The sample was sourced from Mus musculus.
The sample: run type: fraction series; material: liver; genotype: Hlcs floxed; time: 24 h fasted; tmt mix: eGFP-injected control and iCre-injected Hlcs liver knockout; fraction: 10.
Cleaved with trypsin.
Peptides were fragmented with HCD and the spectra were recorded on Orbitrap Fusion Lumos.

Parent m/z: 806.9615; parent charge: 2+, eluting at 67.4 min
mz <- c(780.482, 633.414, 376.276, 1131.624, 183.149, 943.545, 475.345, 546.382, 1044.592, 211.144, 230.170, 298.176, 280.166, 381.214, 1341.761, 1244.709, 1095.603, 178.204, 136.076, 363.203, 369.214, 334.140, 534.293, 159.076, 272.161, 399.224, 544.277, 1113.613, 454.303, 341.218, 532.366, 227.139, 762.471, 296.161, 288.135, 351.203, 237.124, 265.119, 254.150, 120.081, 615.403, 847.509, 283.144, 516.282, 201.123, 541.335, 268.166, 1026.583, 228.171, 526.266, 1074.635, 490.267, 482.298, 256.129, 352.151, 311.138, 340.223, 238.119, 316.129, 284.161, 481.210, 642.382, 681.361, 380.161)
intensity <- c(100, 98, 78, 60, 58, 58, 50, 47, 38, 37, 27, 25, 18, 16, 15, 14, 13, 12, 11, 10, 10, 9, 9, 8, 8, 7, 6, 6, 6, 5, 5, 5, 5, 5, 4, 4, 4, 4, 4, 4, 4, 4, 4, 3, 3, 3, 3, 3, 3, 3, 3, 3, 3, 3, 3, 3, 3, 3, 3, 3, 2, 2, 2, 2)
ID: TGLPLSTYFSAVK(tmt) (0.50); TGLPISTYFSAVK(tmt) (0.50)
The sequence fits with Ile and with Leu.
Precursor neutral mass: 1611.908 Da
Fragment matches for the first candidate: 376.276: y1 +K(tmt), 475.345: y2 +V, 546.382: y3 +A, 633.414: y4 +S, 780.482: y5 +F, 943.545: y6 +Y, 1044.592: y7 +T, 1131.624: y8 +S, 1244.709: y9 +L, 1341.761: y10 +P, 159.076: b2 +TG, 272.161: b3 +L, 369.214: b4 +P, 482.298: b5 +L, 615.403: y4-H2O, 762.471: y5-H2O, 1026.583: y7-H2O, 1113.613: y8-H2O, 254.150: b3-H2O, 351.203: b4-H2O, 341.218: a4, 454.303: a5, 183.149: int LP-CO, 201.123: int LS, 211.144: int LP, 237.124: int TY-CO, 265.119: int TY, 268.166: int GLP, 280.166: int PLS-H2O, 283.144: int YF-CO, 298.176: int PLS, 311.138: int YF, 334.140: int STY-H2O, 352.151: int STY, 399.224: int PLST, 120.081: imm F, 136.076: imm Y, 230.170: cleaved tag